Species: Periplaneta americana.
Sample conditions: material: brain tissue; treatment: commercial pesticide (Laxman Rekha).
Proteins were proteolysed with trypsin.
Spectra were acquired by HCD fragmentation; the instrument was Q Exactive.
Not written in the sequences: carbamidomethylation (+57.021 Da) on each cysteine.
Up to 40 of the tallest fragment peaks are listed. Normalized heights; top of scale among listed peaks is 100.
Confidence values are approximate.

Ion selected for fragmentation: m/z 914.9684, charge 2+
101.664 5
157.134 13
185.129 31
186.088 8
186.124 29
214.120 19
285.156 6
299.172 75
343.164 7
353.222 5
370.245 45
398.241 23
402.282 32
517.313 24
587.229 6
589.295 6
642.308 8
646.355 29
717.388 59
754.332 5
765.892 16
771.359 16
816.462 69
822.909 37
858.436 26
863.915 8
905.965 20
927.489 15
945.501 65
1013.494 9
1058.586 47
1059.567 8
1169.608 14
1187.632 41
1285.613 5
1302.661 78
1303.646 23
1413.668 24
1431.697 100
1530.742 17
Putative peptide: LANVEDELEVAEDRVK
Reliability: secure, 99%
Mods: none
Chemical formula: C77H129N21O30
Explained intensity: 94%
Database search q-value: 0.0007
Fragment annotation:
* 157.134 = a2
* 185.129 = b2
* 186.088 = int. AN
* 186.124 = int. NV-CO
* 214.120 = int. NV
* 285.156 = int. ANV
* 299.172 = b3
* 343.164 = int. NVE
* 370.245 = a4
* 398.241 = b4
* 402.282 = y3
* 517.313 = y4
* 642.308 = b6
* 646.355 = y5
* 717.388 = y6
* 754.332 = b7-NH3
* 765.892 = y13++
* 771.359 = b7
* 816.462 = y7
* 822.909 = y14++
* 858.436 = y15++
* 905.965 = prec-H2O++
* 927.489 = y8-H2O
* 945.501 = y8
* 1013.494 = b9
* 1058.586 = y9
* 1169.608 = y10-H2O
* 1187.632 = y10
* 1285.613 = y11-NH3
* 1302.661 = y11
* 1413.668 = y12-H2O
* 1431.697 = y12
* 1530.742 = y13